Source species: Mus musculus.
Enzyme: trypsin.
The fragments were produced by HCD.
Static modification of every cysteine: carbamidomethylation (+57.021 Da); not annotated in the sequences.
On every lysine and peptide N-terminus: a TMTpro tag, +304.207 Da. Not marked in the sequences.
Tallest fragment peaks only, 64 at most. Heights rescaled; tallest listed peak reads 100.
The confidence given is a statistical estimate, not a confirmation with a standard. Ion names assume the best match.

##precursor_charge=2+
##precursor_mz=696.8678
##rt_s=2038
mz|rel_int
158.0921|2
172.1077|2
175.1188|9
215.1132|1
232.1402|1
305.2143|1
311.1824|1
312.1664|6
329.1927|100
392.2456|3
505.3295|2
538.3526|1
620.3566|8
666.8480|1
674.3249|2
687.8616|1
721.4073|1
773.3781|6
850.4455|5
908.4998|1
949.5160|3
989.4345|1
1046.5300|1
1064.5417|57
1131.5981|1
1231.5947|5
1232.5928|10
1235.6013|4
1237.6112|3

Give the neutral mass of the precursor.
1391.721 Da, which is the difference m/z − 1.00728 multiplied by 2.

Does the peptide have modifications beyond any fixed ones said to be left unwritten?
Negative.

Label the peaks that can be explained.
y1 175.1188; y2 232.1402; y3 329.1927; y7 773.3781; b1 392.2456; b2 505.3295; b3 620.3566; b4 721.4073; b5 850.4455; b6 949.5160; b7 1064.5417; y1-NH3 158.0921; y2-NH3 215.1132; y3-H2O 311.1824; y3-NH3 312.1664; b7-H2O 1046.5300; prec-H2O++ 687.8616; tag ion 305.2143

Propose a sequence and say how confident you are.
SLDTEVDPGR [almost certain]

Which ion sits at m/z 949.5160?
Identity of m/z 949.5160: b6 - the first 6 residues (SLDTEV), charge 1+.

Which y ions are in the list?
y1, y2, y3 and y7.

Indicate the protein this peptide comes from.
RasGAP-activating-like protein 1 (Rasal1, Q9Z268), residues 749 to 758.

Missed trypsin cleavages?
There are none.